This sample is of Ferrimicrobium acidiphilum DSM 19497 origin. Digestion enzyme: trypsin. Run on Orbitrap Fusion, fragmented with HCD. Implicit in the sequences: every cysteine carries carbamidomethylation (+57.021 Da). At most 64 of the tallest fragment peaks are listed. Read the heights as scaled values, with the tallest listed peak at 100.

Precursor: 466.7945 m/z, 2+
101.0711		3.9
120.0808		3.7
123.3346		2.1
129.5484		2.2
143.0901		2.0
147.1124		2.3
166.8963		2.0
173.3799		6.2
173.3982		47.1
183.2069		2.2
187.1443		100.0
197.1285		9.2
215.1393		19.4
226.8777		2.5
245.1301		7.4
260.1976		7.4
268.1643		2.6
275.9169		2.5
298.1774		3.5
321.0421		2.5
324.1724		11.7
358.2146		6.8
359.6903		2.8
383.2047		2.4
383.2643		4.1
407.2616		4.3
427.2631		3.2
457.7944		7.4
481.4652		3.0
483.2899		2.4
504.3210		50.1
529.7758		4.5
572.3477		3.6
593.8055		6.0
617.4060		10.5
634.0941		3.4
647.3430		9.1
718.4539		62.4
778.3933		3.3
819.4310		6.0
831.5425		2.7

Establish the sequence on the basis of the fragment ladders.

Precursor record: m/z 466.7945 | charge 2+ | neutral mass 931.574 Da.

Starting from water plus a proton (19.018), the y series reads from the C-terminus:
y1 147.1124: +128.0946 = K
y2 260.1976: +113.0852 = L/I
y3 407.2616: +147.0640 = F
y4 504.3210: +97.0594 = P
y5 617.4060: +113.0850 = L/I
y6 718.4539: +101.0479 = T
y7 831.5425: +113.0886 = L/I
From the last y ion up to MH+: 101.04 = T

The peptide matched here is TLTLPFLK; its mass is calculated as 931.574 Da. Caveat: nothing in these steps tells L from I.

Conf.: 99%
Fragment ions:
120.0808,imm. F
147.1124,y1
187.1443,a2
197.1285,b2-H2O
215.1393,b2
245.1301,internal-PF
260.1976,y2
298.1774,b3-H2O
358.2146,internal-LPF
407.2616,y3
457.7944,parent-H2O^2+
504.3210,y4
617.4060,y5
718.4539,y6
831.5425,y7